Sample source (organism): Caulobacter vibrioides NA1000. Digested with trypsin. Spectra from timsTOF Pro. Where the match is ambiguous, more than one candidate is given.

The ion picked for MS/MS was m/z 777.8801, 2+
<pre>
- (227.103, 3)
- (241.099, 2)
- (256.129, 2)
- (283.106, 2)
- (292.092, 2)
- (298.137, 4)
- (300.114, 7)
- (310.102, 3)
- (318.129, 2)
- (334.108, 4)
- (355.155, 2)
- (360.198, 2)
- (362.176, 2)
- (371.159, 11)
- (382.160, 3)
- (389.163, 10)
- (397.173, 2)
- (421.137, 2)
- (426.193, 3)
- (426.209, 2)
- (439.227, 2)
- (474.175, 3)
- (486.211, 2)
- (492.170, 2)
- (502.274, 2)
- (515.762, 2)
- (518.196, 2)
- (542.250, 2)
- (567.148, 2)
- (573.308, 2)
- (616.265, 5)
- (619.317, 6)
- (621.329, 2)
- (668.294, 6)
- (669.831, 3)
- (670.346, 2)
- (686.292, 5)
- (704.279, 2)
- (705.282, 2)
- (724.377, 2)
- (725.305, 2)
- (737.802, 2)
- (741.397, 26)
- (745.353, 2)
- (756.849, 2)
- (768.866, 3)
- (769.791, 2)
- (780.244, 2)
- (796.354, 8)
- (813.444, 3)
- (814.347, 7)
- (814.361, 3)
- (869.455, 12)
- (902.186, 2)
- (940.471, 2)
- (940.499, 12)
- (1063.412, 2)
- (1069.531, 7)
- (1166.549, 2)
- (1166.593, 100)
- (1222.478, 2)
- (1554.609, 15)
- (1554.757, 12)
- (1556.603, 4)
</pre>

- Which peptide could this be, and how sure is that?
  - DTTAPEAGAPAAAAGGAR (firm)

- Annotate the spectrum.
  227.103  int(PE)
298.137  int(APE)
300.114  b_3-H2O
318.129  b_3
360.198  y_4
371.159  b_4-H2O
389.163  b_4
439.227  int(PAAAAG)
486.211  b_5
502.274  y_6
573.308  y_7
619.317  y_15^2+
668.294  b_7-H2O
669.831  y_16^2+
686.292  b_7
724.377  y_9-NH3
725.305  b_8-H2O
741.397  y_9
768.866  p-H2O^2+
796.354  b_9-H2O
814.361  b_9
869.455  y_11
940.499  y_12
1069.531  y_13
1166.593  y_14

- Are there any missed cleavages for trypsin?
  Zero missed sites.